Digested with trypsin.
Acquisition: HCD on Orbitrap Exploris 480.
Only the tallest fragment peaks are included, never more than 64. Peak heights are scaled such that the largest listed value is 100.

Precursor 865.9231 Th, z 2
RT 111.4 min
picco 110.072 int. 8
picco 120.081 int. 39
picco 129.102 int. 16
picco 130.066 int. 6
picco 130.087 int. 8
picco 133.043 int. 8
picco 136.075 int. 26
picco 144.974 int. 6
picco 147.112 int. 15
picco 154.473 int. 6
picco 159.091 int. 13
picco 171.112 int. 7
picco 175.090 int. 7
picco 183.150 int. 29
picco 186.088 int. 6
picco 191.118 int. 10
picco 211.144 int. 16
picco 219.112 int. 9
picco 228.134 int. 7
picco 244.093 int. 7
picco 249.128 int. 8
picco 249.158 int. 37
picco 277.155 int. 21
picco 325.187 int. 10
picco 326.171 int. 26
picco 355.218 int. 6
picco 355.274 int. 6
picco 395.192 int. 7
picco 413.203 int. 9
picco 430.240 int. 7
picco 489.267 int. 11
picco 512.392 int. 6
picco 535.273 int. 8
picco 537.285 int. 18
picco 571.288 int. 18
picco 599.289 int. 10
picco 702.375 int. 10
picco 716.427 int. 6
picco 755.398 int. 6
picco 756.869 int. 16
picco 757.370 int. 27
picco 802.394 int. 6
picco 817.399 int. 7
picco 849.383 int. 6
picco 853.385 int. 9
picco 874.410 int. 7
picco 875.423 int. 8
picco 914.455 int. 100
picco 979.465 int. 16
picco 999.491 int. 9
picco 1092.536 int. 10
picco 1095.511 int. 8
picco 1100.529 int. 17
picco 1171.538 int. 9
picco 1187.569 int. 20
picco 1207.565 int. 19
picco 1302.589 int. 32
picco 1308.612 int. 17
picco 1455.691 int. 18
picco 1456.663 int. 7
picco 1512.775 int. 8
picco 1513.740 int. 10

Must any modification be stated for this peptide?
Yes; deamidation on N5.

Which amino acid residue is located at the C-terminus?
K (lysine).

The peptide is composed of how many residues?
It contains 15 residues.

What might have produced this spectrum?
* FAPLN[Deamidated]SWPDNVNLDK, 99%

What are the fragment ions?
914.455 is b8+ | 120.081 is imm F | 1302.589 is y11+ | 757.370 is y13++ isotope | 326.171 is internal-PLN[Deamidated] | 1187.569 is y10+ | 1100.529 is y9+ | 756.869 is y13++ | 129.102 is y1-H2O+ | 147.112 is y1+ | 159.091 is imm W | 489.267 is y4+ | 191.118 is a2+ | 702.375 is y6+ | 219.112 is b2+ | 413.203 is internal-PLN[Deamidated]S | 130.087 is y1-NH3+ | 817.399 is b7+

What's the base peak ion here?
Identity of m/z 914.455: b8+ - the first 8 residues (FAPLNSWP), charge 1+.

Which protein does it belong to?
Catalase-peroxidase (katG, Q1M498, Rhizobium johnstonii), residues 118 to 132 (not unique: other genes encoding it, 1).

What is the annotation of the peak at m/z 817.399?
The peak at m/z 817.399 is b7+: the first 7 residues (FAPLNSW), charge 1+.